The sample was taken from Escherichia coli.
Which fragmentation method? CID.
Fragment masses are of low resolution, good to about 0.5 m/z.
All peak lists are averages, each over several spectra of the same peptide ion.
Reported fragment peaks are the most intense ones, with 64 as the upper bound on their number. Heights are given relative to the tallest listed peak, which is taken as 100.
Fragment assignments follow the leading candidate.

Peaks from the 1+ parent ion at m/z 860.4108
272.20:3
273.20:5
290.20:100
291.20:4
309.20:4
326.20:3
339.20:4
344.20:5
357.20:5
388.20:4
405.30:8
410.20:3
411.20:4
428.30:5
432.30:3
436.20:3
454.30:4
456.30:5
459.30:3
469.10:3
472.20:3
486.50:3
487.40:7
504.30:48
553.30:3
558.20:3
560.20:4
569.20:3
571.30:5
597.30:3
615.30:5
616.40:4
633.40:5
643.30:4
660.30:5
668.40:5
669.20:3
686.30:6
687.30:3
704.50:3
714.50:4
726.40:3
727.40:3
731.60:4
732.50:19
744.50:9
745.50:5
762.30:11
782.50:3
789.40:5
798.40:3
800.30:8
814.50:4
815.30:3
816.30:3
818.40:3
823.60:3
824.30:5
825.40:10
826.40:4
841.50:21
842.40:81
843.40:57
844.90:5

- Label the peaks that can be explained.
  [(290.20, "y2"), (405.30, "y3"), (504.30, "y4"), (732.50, "y6"), (842.40, "p-H2O")]

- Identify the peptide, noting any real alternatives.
  AGVEVDDR (confident, 99%)

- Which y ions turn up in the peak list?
  y2, y3, y4 and y6.

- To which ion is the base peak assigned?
  The peak at m/z 290.20 belongs to y2, i.e. the last 2 residues (DR), charge 1+.

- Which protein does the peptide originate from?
  Dihydrolipoyl dehydrogenase (lpdA, P0A9P0), residues 285 to 292.